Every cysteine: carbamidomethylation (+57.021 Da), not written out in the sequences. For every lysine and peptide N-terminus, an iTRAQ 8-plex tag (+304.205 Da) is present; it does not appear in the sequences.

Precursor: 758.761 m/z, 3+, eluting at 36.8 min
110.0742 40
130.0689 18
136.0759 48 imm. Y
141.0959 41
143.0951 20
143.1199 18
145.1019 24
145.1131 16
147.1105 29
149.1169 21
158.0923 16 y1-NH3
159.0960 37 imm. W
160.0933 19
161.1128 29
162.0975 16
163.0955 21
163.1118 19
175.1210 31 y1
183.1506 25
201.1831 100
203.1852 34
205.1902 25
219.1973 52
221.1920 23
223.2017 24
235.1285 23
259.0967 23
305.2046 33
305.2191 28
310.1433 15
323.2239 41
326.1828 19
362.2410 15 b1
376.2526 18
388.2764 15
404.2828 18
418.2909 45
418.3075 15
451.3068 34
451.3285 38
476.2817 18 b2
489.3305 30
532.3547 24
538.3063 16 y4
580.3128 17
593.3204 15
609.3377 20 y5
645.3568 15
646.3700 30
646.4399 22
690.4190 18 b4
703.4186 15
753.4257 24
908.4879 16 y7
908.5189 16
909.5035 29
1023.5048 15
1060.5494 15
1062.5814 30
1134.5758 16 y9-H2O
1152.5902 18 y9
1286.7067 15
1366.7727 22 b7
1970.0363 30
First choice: GNTLKEDWIAYISR
Chance of being right: 0.99
Modified residues: only the fixed ones; Elemental formula: C89[13C]14H164N26[15N]2O29; Share of listed intensity explained: 18%; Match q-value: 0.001; Observed mass: 2273.261 Da; Residues the ladder does not order: T3-L4, E6-D7, W8-I9, Y11-S13

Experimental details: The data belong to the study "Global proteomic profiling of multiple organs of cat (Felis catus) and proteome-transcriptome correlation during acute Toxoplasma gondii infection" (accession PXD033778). Species sampled: Felis catus. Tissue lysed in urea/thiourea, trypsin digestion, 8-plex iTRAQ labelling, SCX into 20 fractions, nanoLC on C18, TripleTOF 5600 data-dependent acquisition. Conditions of this sample: time: 7 days post-infection. Peptides were generated by digestion with trypsin. These spectra were measured on TripleTOF 5600.